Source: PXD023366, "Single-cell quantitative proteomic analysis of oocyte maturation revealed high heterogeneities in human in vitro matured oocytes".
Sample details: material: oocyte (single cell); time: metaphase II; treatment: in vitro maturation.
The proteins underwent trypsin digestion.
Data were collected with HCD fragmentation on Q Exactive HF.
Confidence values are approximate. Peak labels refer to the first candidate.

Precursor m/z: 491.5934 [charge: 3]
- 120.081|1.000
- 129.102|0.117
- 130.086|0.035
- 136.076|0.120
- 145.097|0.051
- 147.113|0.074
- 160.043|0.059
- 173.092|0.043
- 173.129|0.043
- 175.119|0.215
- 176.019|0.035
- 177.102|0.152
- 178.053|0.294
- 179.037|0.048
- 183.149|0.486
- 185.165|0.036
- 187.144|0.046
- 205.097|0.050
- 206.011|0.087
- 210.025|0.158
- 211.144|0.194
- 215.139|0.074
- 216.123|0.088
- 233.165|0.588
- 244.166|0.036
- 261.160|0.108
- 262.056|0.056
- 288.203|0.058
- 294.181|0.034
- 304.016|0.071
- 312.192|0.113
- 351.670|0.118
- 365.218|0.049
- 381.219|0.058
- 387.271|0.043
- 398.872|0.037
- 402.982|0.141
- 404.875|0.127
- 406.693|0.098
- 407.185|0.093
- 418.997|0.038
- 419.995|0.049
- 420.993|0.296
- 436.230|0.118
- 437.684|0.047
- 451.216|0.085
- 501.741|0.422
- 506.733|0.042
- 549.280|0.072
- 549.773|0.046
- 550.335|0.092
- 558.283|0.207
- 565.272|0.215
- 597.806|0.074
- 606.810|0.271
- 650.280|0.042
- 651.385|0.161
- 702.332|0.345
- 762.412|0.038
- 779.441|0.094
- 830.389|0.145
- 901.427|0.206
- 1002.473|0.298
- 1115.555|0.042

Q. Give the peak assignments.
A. 175.119 = y1 +R, 436.230 = y3 +NF, 565.272 = y4 +E, 702.332 = y5 +H, 351.670 = y5++, 830.389 = y6 +Q, 901.427 = y7 +A, 451.216 = y7++, 1002.473 = y8 +T, 501.741 = y8++, 1115.555 = y9 +L, 558.283 = y9++, 606.810 = y10++ +P, 404.875 = y10+++, 261.160 = b2 +LF, 406.693 = y6-H2O++, 407.185 = y6-NH3++, 549.280 = y9-H2O++, 549.773 = y9-NH3++, 597.806 = y10-H2O++, 233.165 = a2, 145.097 = int TA-CO, 173.092 = int TA, 183.149 = int PL-CO, 187.144 = int LT-CO, 211.144 = int PL, 215.139 = int LT, 294.181 = int PLT-H2O, 312.192 = int PLT, 120.081 = immonium F

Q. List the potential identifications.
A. LFPLTAQHENFR - 99%